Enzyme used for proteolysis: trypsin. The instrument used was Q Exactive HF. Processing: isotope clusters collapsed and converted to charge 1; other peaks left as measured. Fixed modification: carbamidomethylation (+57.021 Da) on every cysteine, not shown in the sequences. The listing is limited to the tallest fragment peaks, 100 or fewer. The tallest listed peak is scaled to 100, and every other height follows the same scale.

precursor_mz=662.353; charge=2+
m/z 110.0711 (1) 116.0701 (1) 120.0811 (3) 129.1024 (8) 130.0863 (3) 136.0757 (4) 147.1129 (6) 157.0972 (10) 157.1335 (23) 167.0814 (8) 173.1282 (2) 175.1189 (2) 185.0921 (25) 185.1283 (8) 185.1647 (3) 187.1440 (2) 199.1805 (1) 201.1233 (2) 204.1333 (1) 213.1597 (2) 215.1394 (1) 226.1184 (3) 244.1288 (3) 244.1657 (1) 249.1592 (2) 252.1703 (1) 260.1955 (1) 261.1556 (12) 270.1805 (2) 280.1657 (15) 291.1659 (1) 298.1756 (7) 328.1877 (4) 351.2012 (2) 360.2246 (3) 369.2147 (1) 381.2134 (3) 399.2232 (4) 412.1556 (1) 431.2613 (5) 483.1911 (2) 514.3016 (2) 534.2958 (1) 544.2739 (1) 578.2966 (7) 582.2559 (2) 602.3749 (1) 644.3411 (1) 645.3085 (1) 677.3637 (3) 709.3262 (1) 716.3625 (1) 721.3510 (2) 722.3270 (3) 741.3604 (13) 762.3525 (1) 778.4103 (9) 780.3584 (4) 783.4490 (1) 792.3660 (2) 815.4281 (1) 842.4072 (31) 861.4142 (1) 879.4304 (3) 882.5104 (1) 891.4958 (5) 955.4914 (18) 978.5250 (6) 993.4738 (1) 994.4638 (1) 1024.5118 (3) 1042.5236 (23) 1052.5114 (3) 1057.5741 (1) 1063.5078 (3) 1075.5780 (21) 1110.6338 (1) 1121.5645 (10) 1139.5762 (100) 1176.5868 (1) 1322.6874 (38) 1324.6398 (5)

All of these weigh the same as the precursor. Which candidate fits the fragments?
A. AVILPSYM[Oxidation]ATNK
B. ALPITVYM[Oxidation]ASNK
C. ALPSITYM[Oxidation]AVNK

It's C: ALPSITYM[Oxidation]AVNK. Matched fragment ions of the b and y series: 2 for A, 5 for B and 12 for C.

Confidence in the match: almost certain
Interpreted peaks: 1139.58 y10 | 842.41 y7 | 185.09 internal-PS | 1042.52 y9 | 157.13 a2 | 1075.58 y10-CH4SO | 955.49 y8 | 280.17 internal-LPS-H2O | 741.36 y6 | 261.16 y2 | 157.10 internal-PS-CO | 1121.56 y10-H2O | 778.41 y7-CH4SO | 185.13 b2 | 167.08 internal-PS-H2O | 129.10 y1-H2O | 298.18 internal-LPS | 578.30 y5 | 978.53 y9-CH4SO | 147.11 y1 | 891.50 y8-CH4SO | 431.26 y4 | 399.22 internal-PSIT | 136.08 Imm-Y | 677.36 y6-CH4SO | 130.09 y1-NH3 | 1024.51 y9-H2O | 244.13 y2-NH3 | 360.22 y3 | 201.12 internal-SI | 483.19 internal-TYM[Oxidation]A | 187.14 internal-IT-CO | 351.20 b4-H2O | 173.13 internal-SI-CO | 514.30 y5-CH4SO | 369.21 b4 | 215.14 internal-IT | 709.33 internal-PSITYM[Oxidation] | 412.16 internal-TYM[Oxidation]